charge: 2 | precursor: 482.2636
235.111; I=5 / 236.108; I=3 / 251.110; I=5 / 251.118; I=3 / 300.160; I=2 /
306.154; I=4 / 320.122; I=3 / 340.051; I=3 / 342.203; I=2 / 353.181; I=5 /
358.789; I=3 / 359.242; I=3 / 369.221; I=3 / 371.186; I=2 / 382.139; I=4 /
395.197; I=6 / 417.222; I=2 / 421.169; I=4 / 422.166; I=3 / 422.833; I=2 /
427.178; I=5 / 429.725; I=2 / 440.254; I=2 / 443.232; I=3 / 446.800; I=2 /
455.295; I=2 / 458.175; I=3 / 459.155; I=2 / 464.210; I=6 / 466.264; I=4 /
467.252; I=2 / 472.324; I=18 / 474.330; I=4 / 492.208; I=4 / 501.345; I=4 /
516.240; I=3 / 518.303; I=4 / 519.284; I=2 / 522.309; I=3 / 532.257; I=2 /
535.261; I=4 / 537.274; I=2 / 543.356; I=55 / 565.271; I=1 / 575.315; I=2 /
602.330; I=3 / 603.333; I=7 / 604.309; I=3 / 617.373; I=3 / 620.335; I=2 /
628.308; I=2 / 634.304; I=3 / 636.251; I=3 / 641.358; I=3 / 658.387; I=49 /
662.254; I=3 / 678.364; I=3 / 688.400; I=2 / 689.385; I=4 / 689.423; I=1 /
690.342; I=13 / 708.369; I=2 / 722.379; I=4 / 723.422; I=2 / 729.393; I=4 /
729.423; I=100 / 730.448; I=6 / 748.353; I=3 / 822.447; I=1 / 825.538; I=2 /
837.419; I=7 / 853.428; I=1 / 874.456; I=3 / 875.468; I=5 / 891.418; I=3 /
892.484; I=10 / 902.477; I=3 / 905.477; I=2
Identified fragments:
y3+ +LAR 359.242
y4+ +I 472.324
y5+ +A 543.356
y6+ +D 658.387
y7+ +A 729.423
y8+ +Y 892.484
b2+ +AY 235.111
b4+ +AD 421.169
b5+ +A 492.208
y4-NH3+ 455.295
y6-NH3+ 641.358
y8-NH3+ 875.468
a5+ 464.210
Peptide call: AYADAILAR
Certainty: 0.99
PTMs: none
Chemical formula: C43H70N12O13
Theoretical neutral mass: 962.5185 Da
Error: -6.1 ppm
Intensity explained: 56%
Bonds covered: 6 of 8
Protein match: Glutathione S-transferase (CCNA_02167, A0A0H3C9Q2)
Position in protein: 186-194
Taxon: Caulobacter vibrioides
Neutral mass: 962.513 Da

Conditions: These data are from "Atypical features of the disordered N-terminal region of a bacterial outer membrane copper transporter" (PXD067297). The biological source of the sample is Caulobacter vibrioides NA1000. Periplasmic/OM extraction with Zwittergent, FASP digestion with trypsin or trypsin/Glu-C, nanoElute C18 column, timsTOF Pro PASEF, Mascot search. Sample details: strain: NA1000; medium: PYE. Protease used: trypsin. Instrument of acquisition: timsTOF Pro.